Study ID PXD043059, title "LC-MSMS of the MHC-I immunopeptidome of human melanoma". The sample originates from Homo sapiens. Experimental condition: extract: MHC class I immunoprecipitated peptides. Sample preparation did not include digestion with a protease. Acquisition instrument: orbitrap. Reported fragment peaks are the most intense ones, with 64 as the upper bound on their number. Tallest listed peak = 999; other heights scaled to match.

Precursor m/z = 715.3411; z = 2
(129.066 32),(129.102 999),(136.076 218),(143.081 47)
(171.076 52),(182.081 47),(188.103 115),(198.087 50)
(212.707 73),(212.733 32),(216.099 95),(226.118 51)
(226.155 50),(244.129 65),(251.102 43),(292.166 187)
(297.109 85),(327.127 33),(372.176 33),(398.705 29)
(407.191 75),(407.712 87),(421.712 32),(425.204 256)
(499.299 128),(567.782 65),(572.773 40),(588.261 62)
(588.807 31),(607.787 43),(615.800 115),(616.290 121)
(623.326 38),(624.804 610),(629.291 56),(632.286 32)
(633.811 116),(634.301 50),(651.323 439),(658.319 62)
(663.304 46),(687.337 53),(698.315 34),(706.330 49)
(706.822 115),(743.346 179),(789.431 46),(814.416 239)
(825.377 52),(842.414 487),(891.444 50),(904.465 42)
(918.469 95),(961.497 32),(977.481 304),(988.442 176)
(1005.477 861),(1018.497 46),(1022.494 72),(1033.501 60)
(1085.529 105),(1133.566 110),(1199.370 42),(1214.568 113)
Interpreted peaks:
182.081 y1 +Y
297.109 y2 +D
425.204 y3 +K
588.261 y4 +Y
687.337 y5 +V
1085.529 y8 +QRN
1214.568 y9 +E
607.787 y9^2
658.319 y10^2 +T
216.099 b2 +NT
743.346 b6
372.176 b6^2
842.414 b7 +V
421.712 b7^2
1005.477 b8 +Y
1133.566 b9 +K
624.804 b10^2 +D
407.191 y3-H2O
198.087 b2-H2O
327.127 b3-H2O
825.377 b7-NH3
988.442 b8-NH3
615.800 b10-H2O^2
616.290 b10-NH3^2
188.103 a2
814.416 a7
977.481 a8
706.330 prec-H2O^2
706.822 prec-NH3^2
244.129 internal KD
292.166 internal YK
136.076 imm Y
Putative peptide: NTEQRNVYKDY
Est. probability: 0.99
Elemental formula: C61H92N18O22 | Mass error: +3.0 ppm | Share of listed intensity explained: 63% | Cleavages seen: 8 of 10 | Precursor neutral mass: 1428.668 Da | Residues whose order the peaks leave open: Q4-N6